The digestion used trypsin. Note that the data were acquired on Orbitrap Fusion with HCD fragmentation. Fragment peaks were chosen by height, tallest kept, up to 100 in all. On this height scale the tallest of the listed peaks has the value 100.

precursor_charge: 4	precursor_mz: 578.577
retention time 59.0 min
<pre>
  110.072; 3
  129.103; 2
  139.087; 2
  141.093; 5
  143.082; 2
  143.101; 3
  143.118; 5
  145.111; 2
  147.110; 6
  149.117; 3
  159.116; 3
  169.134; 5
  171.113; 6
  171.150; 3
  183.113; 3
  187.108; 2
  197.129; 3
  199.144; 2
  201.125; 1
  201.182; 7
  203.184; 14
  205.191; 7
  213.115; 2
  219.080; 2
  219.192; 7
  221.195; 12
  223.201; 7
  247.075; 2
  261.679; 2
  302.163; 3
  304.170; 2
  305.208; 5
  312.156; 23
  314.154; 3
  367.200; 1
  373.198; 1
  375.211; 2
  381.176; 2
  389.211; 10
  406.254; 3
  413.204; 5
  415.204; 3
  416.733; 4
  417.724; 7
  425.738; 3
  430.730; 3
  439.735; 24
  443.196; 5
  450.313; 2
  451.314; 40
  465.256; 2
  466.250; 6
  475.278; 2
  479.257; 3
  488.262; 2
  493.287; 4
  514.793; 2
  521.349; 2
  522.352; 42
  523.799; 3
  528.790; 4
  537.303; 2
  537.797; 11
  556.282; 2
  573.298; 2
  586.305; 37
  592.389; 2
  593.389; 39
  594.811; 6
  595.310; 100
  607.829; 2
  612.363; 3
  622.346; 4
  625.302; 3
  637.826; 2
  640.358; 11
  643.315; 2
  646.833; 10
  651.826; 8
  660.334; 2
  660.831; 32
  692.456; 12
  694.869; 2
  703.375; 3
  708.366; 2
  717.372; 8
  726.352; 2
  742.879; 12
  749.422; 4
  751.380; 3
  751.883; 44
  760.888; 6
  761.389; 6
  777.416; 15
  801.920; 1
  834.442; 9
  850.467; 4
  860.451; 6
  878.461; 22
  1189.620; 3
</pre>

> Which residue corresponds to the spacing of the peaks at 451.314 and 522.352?
Gap 71.038: alanine (A), residue mass 71.037.

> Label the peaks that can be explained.
451.314 → y1 +K[iTRAQ8plex]
522.352 → y2 +A
261.679 → y2++
593.389 → y3 +A
692.456 → y4 +V
406.254 → b1 +[iTRAQ8plex]-T
493.287 → b2 +S
640.358 → b3 +F
777.416 → b4 +H
389.211 → b4++
878.461 → b5 +T
439.735 → b5++
488.262 → b6++ +P
537.797 → b7++ +V
1189.620 → b8 +D
595.310 → b8++
660.831 → b9++ +M
717.372 → b10++ +L
760.888 → b11++ +S
475.278 → b2-H2O
622.346 → b3-H2O
860.451 → b5-H2O
430.730 → b5-H2O++
479.257 → b6-H2O++
528.790 → b7-H2O++
586.305 → b8-H2O++
651.826 → b9-H2O++
708.366 → b10-H2O++
751.883 → b11-H2O++
612.363 → a3
749.422 → a4
850.467 → a5
143.082 → internal-AA
143.118 → internal-VA-CO
169.134 → internal-PV-CO
171.113 → internal-VA
171.150 → internal-VV-CO
183.113 → internal-LS-H2O
187.108 → internal-SV
197.129 → internal-PV
199.144 → internal-VV
201.125 → internal-LS
219.080 → internal-DM-CO
247.075 → internal-DM
312.156 → internal-PVD
413.204 → internal-TPVD
443.196 → internal-PVDM
110.072 → imm H
761.389 → b11++ 13C

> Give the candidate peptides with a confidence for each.
[iTRAQ8plex]-TSFHTPVDMLSVVAAK[iTRAQ8plex]
Assignment confidence: secure

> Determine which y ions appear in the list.
y1, y2, y3 and y4.

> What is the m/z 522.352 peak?
What appears at m/z 522.352 is y2, namely the last 2 residues (AK), charge 1+.

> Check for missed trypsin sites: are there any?
None present.

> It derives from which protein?
Nebulin isoform 3 (A0A481BBQ7), residues 1838 to 1853 (shared; other genes: 30).